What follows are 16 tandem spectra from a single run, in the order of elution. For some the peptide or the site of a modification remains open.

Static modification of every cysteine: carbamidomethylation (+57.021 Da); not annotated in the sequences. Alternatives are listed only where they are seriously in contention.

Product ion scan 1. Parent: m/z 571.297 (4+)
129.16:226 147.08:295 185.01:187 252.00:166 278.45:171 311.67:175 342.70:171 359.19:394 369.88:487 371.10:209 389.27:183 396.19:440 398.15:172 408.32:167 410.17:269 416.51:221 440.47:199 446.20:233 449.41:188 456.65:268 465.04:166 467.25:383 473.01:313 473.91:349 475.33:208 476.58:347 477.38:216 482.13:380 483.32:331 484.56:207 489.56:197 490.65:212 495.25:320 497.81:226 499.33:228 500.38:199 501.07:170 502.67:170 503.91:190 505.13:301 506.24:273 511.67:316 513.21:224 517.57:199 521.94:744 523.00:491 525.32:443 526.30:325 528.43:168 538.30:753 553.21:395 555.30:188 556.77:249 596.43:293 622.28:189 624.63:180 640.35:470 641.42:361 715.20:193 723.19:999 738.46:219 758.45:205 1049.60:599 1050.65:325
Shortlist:
1. RKPTTNTLHPPSNVPTT[Phospho]PSR via the M+1 peak: 80%
2. RKPTTNTLHPPSNVPT[Phospho]TPSR via the M+1 peak: 5%
Too few site-determining ions to place the modification firmly.
Explained peaks (best match): a1 (129.16), y3 (359.19), y6++ (369.88), y13+++ (495.25), b9++ (525.32), b11++ (622.28), y6-H3PO4 (640.35), b13++ (723.19), y6 (738.46), b9 (1049.60), b9 M+1 (1050.65)

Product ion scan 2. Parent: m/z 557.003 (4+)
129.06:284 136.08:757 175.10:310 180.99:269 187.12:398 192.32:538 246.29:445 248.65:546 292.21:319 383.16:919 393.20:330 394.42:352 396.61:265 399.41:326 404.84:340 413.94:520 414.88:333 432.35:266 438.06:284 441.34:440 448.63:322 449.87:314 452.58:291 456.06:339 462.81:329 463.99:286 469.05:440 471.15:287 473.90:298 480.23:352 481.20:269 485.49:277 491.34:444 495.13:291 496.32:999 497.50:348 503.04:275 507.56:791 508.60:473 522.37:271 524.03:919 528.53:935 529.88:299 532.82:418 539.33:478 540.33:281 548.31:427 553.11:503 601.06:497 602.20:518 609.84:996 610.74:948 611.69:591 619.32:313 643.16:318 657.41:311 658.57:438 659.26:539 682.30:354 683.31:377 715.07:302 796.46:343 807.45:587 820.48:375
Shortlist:
1. RT[Phospho]SSTSSHYNN[Deamidated]INADLHAR: 55%
2. RT[Phospho]SSTSSHYN[Deamidated]NINADLHAR: 25%
3. RT[Phospho]SSTSSHYNNIN[Deamidated]ADLHAR: 5%
Explained peaks (best match): a1 (129.06), imm(Y) (136.08), y1 (175.10), y2 (246.29), y3 (383.16), b7++ (394.42), b4-NH3 or b9-H3PO4++ (495.13), y4 (496.32), y4 M+1 (497.50), precursor-H3PO4++++ (532.82), y6 (682.30), y7 (796.46)

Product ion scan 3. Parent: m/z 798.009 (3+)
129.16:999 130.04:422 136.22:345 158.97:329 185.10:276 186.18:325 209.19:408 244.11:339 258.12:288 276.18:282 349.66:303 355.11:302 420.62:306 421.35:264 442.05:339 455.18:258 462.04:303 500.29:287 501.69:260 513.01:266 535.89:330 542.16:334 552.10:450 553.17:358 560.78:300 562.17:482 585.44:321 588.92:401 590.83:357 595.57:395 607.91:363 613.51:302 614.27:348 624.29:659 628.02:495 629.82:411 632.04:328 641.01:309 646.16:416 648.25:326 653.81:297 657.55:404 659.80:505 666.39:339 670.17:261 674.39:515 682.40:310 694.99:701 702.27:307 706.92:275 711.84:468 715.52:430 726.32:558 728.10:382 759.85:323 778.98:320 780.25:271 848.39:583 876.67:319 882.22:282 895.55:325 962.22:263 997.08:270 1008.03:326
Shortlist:
1. SAVNKNEPY[Phospho]TETEEAEENEK via the M+1 peak: 70%
2. SAVNKNEPYT[Phospho]ETEEAEENEK via the M+1 peak: 10%
3. SAVNKNEPYTET[Phospho]EEAEENEK via the M+1 peak: 5%
Too few site-determining ions to place the modification firmly.
Explained peaks (best match): b2 (158.97), b3 (258.12), y2 (276.18), b5 (500.29), b6 (614.27), y5 (648.25), b11++ (657.55), y7 (848.39)

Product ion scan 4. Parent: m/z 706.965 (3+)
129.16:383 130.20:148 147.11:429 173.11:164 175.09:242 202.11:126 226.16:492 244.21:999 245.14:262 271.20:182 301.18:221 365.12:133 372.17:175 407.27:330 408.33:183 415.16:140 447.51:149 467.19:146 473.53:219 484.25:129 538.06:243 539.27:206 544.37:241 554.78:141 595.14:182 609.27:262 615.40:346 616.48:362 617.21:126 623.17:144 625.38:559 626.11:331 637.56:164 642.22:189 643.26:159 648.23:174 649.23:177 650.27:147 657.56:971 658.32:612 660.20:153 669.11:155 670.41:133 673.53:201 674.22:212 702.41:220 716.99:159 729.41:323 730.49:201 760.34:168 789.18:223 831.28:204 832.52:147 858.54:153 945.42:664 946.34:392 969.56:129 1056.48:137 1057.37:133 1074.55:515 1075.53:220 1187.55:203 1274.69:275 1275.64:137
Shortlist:
1. SSS[Phospho]NSGSSASLESENAHYPK: 65%
2. SSSNS[Phospho]GSSASLESENAHYPK: 20%
3. SS[Phospho]SNSGSSASLESENAHYPK: 10%
4. S[Phospho]SSNSGSSASLESENAHYPK: 5%
Too few site-determining ions to place the modification firmly.
Explained peaks (best match): y1-H2O (129.16), y1 (147.11), b2 (175.09), y2-H2O (226.16), y2 (244.21), y3 (407.27), y4 (544.37), y5 (615.40), y18+++ (649.23), y12++ (673.53), y13++ (716.99), y6 (729.41), y6 M+1 (730.49), y14++ (760.34), y15++ (789.18), y7 (858.54), y8 (945.42), y8 M+1 (946.34), y9-H2O (1056.48), y9 (1074.55), y9 M+1 (1075.53), y10 (1187.55), y11 (1274.69), y11 M+1 (1275.64)

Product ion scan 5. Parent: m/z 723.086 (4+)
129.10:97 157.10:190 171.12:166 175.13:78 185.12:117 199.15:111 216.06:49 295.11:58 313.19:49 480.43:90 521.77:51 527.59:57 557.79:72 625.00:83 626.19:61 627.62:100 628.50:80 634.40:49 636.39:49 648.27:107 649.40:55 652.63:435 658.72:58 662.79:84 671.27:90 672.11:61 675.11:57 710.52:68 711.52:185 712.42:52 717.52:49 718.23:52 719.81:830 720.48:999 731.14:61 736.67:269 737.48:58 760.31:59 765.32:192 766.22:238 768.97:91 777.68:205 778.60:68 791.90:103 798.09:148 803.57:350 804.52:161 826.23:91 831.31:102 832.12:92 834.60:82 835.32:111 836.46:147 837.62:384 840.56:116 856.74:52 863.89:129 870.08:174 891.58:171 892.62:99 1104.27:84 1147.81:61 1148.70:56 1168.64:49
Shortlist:
1. LAPTNS[Phospho]GGSGGKLDDPSGASSYYASHRR via the M+1 peak: 40%
2. LAPTNSGGS[Phospho]GGKLDDPSGASSYYASHRR via the M+1 peak: 40%
3. LAPT[Phospho]NSGGSGGKLDDPSGASSYYASHRR via the M+1 peak: 20%
Too few site-determining ions to place the modification firmly.
Explained peaks (best match): a2 or y1-H2O (157.10), y1 (175.13), b2 (185.12), y2-H2O (313.19), y12++ (671.27), y13++ (719.81), b8-H2O (760.31), b17-H3PO4++ or y14-NH3++ (768.97), y14++ (777.68), y24-H3PO4+++ (803.57), y15++ (835.32), b18-H2O++ (837.62), y25+++ (870.08), y16++ (891.58), y23-H3PO4++ (1147.81)

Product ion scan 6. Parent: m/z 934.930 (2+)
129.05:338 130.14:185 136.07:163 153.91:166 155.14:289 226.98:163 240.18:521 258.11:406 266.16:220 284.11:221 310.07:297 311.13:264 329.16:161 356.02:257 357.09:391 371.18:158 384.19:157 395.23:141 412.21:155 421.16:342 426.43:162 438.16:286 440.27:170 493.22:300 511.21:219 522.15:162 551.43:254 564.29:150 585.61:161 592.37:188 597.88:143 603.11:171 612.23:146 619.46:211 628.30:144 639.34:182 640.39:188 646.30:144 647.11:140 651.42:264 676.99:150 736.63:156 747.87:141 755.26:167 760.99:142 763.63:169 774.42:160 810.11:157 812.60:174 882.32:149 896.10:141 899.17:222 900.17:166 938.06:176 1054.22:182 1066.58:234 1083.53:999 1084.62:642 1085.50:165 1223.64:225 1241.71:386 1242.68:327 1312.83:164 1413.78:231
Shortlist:
1. SS[Phospho]TVTAGTPSSSSSIQYK via the M+1 peak: 40%
2. S[Phospho]STVTAGTPSSSSSIQYK via the M+1 peak: 30%
3. SST[Phospho]VTAGTPSSSSSIQYK via the M+1 peak: 25%
Too few site-determining ions to place the modification firmly.
Explained peaks (best match): y1-H2O (129.05), imm(Y) (136.07), a2 (226.98), b3-H3PO4 (258.11), y2 (310.07), b3 (356.02), b4-H3PO4 (357.09), y3-NH3 (421.16), y3 (438.16), y4 (551.43), y7 (812.60), b9 (882.32), y8 (899.17), y10 (1083.53), y10 M+1 (1084.62), y12-H2O (1223.64), y12 (1241.71), y12 M+1 (1242.68), y13 (1312.83), y14 (1413.78)

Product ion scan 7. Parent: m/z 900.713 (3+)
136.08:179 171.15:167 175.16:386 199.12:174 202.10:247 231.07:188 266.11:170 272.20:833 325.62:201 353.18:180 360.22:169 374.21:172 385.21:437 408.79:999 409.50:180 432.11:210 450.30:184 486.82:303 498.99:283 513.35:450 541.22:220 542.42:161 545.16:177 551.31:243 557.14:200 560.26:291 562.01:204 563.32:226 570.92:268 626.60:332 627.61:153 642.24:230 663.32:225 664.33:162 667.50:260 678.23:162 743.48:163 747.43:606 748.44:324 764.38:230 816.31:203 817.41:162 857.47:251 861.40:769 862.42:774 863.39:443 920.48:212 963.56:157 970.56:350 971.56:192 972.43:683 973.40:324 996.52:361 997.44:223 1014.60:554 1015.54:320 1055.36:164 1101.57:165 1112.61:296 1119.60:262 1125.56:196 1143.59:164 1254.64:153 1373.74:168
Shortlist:
1. SNS[Phospho]SADISDTEYSGENTPTTTGAASR via the M+1 peak: 35%
2. SNSS[Phospho]ADISDTEYSGENTPTTTGAASR via the M+1 peak: 15%
3. SNSSADISDTEYSGENT[Phospho]PTTTGAASR via the M+1 peak: 15%
4. S[Phospho]NSSADISDTEYSGENTPTTTGAASR via the M+1 peak: 5%
5. another sequence or form: 30%
Too few site-determining ions to place the modification firmly.
Explained peaks (best match): imm(Y) (136.08), y1 (175.16), b2 (202.10), y5++ (231.07), b6 (642.24), y7 (663.32), y8 (764.38), y9 (861.40)

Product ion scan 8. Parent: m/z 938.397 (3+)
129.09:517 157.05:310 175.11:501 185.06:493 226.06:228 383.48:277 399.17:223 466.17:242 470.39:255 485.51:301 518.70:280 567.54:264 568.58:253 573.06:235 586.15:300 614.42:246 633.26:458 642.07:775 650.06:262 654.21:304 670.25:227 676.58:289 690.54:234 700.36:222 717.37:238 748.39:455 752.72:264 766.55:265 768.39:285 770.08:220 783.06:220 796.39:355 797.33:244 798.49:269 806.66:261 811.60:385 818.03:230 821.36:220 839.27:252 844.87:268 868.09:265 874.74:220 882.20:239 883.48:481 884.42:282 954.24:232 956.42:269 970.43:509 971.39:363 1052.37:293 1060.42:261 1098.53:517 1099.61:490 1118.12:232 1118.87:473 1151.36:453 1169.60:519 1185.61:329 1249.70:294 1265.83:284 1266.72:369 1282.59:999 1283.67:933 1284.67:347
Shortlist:
1. LAPTNS[Phospho]GGS[Phospho]GGKLDDPSGASSYYASHR via the M+1 peak: 65%
2. LAPT[Phospho]NSGGS[Phospho]GGKLDDPSGASSYYASHR via the M+1 peak: 15%
3. LAPT[Phospho]NS[Phospho]GGSGGKLDDPSGASSYYASHR via the M+1 peak: 15%
Too few site-determining ions to place the modification firmly.
Explained peaks (best match): a2 or y1-H2O (157.05), y1 (175.11), b2 (185.06), y3 (399.17), y4 (470.39), y5 (633.26), y12++ or b13-H2O++ (642.07), y13-H2O++ (690.54), y6 (796.39), y7 (883.48), y7 M+1 (884.42), b20-H2O++ (956.42), y8 (970.43), y8 M+1 (971.39), y10 (1098.53), y11 (1185.61), y25-H3PO4++ or y24++ (1265.83), y12 (1282.59), y12 M+1 (1283.67)

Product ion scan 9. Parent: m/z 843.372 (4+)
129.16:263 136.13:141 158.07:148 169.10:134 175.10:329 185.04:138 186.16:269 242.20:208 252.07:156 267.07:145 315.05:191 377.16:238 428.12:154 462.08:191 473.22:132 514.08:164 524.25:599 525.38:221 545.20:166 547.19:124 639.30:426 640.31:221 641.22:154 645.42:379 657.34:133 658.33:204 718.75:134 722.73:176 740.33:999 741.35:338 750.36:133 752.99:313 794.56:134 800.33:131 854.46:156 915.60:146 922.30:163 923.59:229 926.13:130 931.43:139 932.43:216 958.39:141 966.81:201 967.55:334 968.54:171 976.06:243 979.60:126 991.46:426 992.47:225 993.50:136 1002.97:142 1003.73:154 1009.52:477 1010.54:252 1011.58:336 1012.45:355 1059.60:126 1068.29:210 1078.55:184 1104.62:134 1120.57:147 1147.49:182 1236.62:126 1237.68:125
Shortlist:
1. ANEDDLKPPSQHEACGNSALQSS[Phospho]ITDFSDR via the M+1 peak: 80%
2. ANEDDLKPPSQHEACGNSALQS[Phospho]SITDFSDR via the M+1 peak: 15%
Too few site-determining ions to place the modification firmly.
Explained peaks (best match): a2 or y1-NH3 (158.07), b2-NH3 (169.10), y1 (175.10), b2 (186.16), b3 (315.05), y3 (377.16), y4 (524.25), y4 M+1 (525.38), b5 (545.20), y5 (639.30), b6 (658.33), y6 (740.33), y6 M+1 (741.35), b17-H2O++ (923.59), b17++ (932.43), b18++ (976.06), y9-H3PO4 (1009.52), y9-H3PO4 M+1 (1010.54), b19++ (1011.58), b20++ (1068.29)

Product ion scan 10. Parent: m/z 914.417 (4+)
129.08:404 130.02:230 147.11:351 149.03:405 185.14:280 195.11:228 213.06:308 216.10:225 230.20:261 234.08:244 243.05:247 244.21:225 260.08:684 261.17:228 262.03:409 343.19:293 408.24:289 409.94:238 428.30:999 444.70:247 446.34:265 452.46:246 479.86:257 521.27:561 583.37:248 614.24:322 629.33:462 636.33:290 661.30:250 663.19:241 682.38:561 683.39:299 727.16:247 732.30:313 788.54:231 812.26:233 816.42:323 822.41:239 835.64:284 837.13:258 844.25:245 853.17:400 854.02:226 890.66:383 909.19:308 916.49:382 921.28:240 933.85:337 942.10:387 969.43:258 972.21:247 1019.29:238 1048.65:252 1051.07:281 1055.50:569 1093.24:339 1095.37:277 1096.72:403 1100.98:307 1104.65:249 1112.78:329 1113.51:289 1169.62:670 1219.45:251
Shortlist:
1. MQTQTDTNAEVLNTDNSIKKETGSDS[Phospho]EDLFNK via the M+1 peak: 40%
2. MQTQTDTNAEVLNTDNSIKKETGS[Phospho]DSEDLFNK via the M+1 peak: 20%
3. MQTQTDTNAEVLNTDNS[Phospho]IKKETGSDSEDLFNK via the M+1 peak: 15%
4. MQTQTDTNAEVLNTDNSIKKET[Phospho]GSDSEDLFNK via the M+1 peak: 10%
5. another sequence or form: 15%
Too few site-determining ions to place the modification firmly.
Explained peaks (best match): y1-H2O (129.08), y1 (147.11), b2-NH3 or y2-H2O (243.05), b2 (260.08), b3-H2O (343.19), y3 (408.24), y4 (521.27), y5 (636.33), y16-H3PO4++ (890.66), y19-H3PO4++ (1055.50), y19++ (1104.65), y20-H3PO4++ (1112.78), b11 (1219.45)

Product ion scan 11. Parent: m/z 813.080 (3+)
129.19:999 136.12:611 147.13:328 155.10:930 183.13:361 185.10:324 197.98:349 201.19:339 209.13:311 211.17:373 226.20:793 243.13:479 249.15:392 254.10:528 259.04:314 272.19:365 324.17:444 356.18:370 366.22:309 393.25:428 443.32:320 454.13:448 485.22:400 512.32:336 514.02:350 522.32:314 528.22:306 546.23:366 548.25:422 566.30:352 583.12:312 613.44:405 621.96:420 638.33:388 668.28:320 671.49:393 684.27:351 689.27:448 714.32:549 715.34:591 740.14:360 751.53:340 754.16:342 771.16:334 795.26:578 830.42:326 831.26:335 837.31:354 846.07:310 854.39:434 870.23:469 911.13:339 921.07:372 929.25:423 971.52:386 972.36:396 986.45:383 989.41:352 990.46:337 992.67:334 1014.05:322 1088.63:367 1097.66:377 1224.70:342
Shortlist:
1. NKPLLSINTDPGVTGVDSSS[Phospho]LNK via the M+1 peak: 60%
2. NKPLLSINTDPGVTGVDS[Phospho]SSLNK via the M+1 peak: 25%
3. NKPLLSINTDPGVTGVDSS[Phospho]SLNK via the M+1 peak: 15%
Too few site-determining ions to place the modification firmly.
Explained peaks (best match): y1 (147.13), b2 or y2-H2O (243.13), y3-H2O (356.18), y4-H3PO4 (443.32), b5 (566.30), y6 (715.34), y7 (830.42), y8 (929.25), y9 (986.45), y19++ (992.67), b21++ (1088.63), y21++ (1097.66)

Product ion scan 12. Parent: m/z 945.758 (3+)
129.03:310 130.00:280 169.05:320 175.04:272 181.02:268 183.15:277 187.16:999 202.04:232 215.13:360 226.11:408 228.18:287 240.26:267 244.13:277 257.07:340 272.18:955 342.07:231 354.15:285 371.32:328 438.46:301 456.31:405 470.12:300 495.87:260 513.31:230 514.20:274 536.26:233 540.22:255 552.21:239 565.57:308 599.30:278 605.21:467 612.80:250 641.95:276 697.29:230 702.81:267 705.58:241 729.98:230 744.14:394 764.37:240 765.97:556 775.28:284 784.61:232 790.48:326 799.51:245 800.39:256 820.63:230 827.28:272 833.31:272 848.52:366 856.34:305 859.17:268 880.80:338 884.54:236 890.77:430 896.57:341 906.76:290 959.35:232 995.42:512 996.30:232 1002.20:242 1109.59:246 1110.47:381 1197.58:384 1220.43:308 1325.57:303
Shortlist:
1. INANHFS[Phospho]PYSNANSQNFNESFVPR via the M+1 peak: 60%
2. INANHFSPY[Phospho]SNANSQNFNESFVPR via the M+1 peak: 20%
3. INANHFSPYS[Phospho]NANSQNFNESFVPR via the M+1 peak: 10%
4. INANHFSPYSNANS[Phospho]QNFNESFVPR via the M+1 peak: 5%
Too few site-determining ions to place the modification firmly.
Explained peaks (best match): y1 (175.04), b2 (228.18), y2 (272.18), y3-NH3 (354.15), y3 (371.32), b9-H3PO4++ (514.20), y5 (605.21), b6 (697.29), b14-H2O++ (790.48), b14++ (799.51), y7 (848.52), y15++ (856.34), y8 (995.42), y8 M+1 (996.30), b18-H3PO4++ (1002.20), y9 (1109.59), b20-H3PO4++ (1110.47), b11 (1325.57)

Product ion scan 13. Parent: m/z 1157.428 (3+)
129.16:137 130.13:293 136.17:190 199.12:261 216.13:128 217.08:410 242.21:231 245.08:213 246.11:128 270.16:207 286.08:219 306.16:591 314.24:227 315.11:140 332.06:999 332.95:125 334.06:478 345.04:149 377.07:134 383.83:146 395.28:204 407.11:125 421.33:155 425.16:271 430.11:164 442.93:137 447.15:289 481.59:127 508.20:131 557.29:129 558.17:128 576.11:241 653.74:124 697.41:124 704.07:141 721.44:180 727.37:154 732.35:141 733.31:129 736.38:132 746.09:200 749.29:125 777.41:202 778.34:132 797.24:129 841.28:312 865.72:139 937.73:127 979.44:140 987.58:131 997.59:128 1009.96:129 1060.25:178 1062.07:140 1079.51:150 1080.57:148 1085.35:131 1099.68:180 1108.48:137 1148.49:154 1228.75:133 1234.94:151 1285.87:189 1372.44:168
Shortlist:
1. M[Oxidation]WLEQHPDGVTNEY[Phospho]QGPRSDDEDDEDS[Phospho]E via the M+1 peak: 40%
2. M[Oxidation]WLEQHPDGVTNEYQGPRS[Phospho]DDEDDEDS[Phospho]E via the M+1 peak: 35%
3. M[Oxidation]WLEQHPDGVT[Phospho]NEYQGPRSDDEDDEDS[Phospho]E via the M+1 peak: 10%
4. another sequence or form: 15%
Too few site-determining ions to place the modification firmly.
Explained peaks (best match): y2-H3PO4 (217.08), a2 (306.16), y3-H3PO4 (332.06), b2 (334.06), b6++ (421.33), y3 (430.11), b3 (447.15), y5-H3PO4 or b4 (576.11), b13++ (777.41), b6 (841.28)

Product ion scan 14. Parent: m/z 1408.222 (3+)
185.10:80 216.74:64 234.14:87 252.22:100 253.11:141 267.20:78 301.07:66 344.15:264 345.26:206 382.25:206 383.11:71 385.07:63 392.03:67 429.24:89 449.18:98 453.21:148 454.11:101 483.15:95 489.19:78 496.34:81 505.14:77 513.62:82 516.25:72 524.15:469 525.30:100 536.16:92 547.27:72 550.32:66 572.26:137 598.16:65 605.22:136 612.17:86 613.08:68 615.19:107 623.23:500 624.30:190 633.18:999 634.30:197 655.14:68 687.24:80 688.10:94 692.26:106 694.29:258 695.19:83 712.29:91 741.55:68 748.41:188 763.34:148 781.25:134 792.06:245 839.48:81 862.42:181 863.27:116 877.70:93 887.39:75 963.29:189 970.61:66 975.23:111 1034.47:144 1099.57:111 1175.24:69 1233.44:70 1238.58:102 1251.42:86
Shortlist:
1. DHEAAVASVTAADNDDPMDIDDT[Phospho]DADT[Phospho]DAENLDPSSQSK via the M+1 peak: 50%
2. DHEAAVASVT[Phospho]AADNDDPMDIDDTDADT[Phospho]DAENLDPSSQSK via the M+1 peak: 25%
3. DHEAAVAS[Phospho]VTAADNDDPMDIDDTDADT[Phospho]DAENLDPSSQSK via the M+1 peak: 10%
4. DHEAAVASVT[Phospho]AADNDDPMDIDDT[Phospho]DADTDAENLDPSSQSK via the M+1 peak: 5%
Too few site-determining ions to place the modification firmly.
Explained peaks (best match): y2 (234.14), b2 (253.11), y3-H2O (344.15), b3 (382.25), b3 M+1 (383.11), y4 (449.18), b4 (453.21), b5 (524.15), b5 M+1 (525.30), y5 (536.16), b6-H2O (605.22), y6-H2O (615.19), b6 (623.23), b6 M+1 (624.30), y6 (633.18), y6 M+1 (634.30), y13-H3PO4++ (687.24), b7 (694.29), b7 M+1 (695.19), y7 (748.41), b8-H2O (763.34), b8 (781.25), b16++ (792.06), b9-H2O (862.42), b9-H2O M+1 (863.27), b19++ or b10-H2O (963.29), y9 (975.23), b11-H2O (1034.47), b13 (1238.58)

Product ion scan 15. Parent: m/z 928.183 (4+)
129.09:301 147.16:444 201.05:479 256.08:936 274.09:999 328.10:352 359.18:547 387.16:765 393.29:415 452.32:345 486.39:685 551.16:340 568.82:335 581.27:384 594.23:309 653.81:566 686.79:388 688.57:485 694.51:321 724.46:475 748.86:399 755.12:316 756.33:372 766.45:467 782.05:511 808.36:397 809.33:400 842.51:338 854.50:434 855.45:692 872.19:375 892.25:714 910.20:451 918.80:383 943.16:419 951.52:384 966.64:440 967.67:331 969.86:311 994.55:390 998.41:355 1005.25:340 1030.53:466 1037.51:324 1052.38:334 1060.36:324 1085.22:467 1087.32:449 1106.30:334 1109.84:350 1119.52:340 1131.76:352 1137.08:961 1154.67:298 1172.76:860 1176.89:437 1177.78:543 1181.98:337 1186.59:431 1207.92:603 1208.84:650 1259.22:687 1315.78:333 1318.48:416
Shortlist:
1. ASDLVDT[Phospho]PSNNTAATADTTHLHEALDIVCSDFVK via the M+1 peak: 45%
2. ASDLVDTPS[Phospho]NNTAATADTTHLHEALDIVCSDFVK via the M+1 peak: 20%
3. ASDLVDTPSNNTAAT[Phospho]ADTTHLHEALDIVCSDFVK via the M+1 peak: 10%
4. ASDLVDTPSNNT[Phospho]AATADTTHLHEALDIVCSDFVK via the M+1 peak: 5%
5. another sequence or form: 20%
Too few site-determining ions to place the modification firmly.
Explained peaks (best match): y1-H2O (129.09), y1 (147.16), b3 (274.09), b4 (387.16), y3 (393.29), b5 (486.39), y6 (755.12), y7 (854.50), y22++ (1207.92), b24-H3PO4++ (1208.84)

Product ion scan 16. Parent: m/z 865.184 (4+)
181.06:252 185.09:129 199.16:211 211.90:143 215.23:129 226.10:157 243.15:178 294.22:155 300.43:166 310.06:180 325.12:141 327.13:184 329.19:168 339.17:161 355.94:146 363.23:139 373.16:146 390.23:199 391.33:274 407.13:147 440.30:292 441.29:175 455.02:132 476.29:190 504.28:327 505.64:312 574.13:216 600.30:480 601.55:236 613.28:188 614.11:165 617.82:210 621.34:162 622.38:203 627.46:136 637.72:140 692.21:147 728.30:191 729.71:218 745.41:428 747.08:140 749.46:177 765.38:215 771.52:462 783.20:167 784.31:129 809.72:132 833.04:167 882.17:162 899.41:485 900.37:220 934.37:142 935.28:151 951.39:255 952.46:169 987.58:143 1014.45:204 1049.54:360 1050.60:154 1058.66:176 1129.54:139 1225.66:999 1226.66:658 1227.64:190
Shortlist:
1. S[Phospho]N[Deamidated]GAPTNASPAPPPVILQPTLQPNDQGNPLNTR: 80%
2. S[Phospho]NGAPTN[Deamidated]ASPAPPPVILQPTLQPNDQGNPLNTR: 10%
Explained peaks (best match): b2-H3PO4 (185.09), y3-NH3 (373.16), y3 (390.23), y5 (600.30), y7 (771.52), y8 (899.41), y8 M+1 (900.37), b11-H3PO4 (951.39), b11-H3PO4 M+1 (952.46), b20-H2O++ (987.58), y9 (1014.45), b11 (1049.54), b11 M+1 (1050.60), y11 (1225.66), y11 M+1 (1226.66)

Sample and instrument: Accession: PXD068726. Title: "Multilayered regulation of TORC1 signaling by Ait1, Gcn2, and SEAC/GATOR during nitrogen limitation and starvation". The material is from Saccharomyces cerevisiae. Cleavage enzyme: trypsin. Acquisition instrument: Orbitrap Fusion Lumos. Fragment masses are of low resolution, good to about 0.5 m/z.